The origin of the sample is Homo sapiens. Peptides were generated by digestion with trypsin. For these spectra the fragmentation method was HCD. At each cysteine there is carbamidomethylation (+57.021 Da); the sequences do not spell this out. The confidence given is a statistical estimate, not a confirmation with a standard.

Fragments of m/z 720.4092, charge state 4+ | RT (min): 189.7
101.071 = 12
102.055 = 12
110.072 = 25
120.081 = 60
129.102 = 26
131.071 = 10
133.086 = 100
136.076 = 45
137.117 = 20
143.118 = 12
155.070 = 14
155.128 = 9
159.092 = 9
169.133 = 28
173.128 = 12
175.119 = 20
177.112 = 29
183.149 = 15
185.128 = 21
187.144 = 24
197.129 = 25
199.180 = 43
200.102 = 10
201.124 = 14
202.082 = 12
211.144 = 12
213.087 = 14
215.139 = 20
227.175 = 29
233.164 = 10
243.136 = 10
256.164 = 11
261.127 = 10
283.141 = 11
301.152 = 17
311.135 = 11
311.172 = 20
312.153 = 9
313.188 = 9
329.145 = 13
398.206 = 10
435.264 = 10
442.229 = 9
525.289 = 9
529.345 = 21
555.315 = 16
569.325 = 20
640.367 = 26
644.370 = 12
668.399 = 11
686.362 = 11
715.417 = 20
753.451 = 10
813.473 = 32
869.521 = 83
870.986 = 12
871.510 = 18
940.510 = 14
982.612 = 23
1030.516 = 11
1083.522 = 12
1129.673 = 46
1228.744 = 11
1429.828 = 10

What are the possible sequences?
LLEAQIASGGVVDPVNSVFLPKDVALAR (99%)

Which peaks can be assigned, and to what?
175.119 -> y1; 529.345 -> y5; 644.370 -> y6; 869.521 -> y8; 435.264 -> y8^2+; 982.612 -> y9; 1129.673 -> y10; 1228.744 -> y11; 1429.828 -> y13; 715.417 -> y13^2+; 813.473 -> y15^2+; 870.986 -> y16^2+; 227.175 -> b2; 555.315 -> b5; 668.399 -> b6; 940.510 -> b10; 199.180 -> a2; 202.082 -> int SGG; 256.164 -> int GVV; 283.141 -> int VNS-H2O; 301.152 -> int VNS; 311.135 -> int EAQ-H2O; 311.172 -> int PVN; 312.153 -> int VDP; 313.188 -> int AQI; 329.145 -> int EAQ; 398.206 -> int PVNS; 442.229 -> int LEAQ; 101.071 -> immonium Q; 102.055 -> immonium E; 120.081 -> immonium F

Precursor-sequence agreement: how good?
The calculated m/z comes out at 720.4064, for an error of +3.9 ppm.